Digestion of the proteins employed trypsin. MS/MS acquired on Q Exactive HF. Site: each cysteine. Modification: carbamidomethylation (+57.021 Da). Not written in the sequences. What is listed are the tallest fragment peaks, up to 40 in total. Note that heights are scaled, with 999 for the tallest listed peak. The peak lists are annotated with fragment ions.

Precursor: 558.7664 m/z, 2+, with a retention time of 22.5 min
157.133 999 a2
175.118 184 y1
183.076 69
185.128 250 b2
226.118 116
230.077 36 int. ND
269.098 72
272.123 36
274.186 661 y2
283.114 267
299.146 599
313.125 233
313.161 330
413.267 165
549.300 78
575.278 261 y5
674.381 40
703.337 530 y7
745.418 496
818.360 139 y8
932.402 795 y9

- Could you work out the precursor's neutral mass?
  1115.518 Da, calculated as (m/z − 1.00728) × 2.

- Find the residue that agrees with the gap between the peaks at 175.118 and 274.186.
  The observed gap, 99.068, agrees with the residue mass of valine (V), 99.068.

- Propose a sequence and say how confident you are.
  AINDGAADDVR - 0.99

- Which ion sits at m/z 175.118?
  What appears at m/z 175.118 is y1, namely the last residue (R), charge 1+.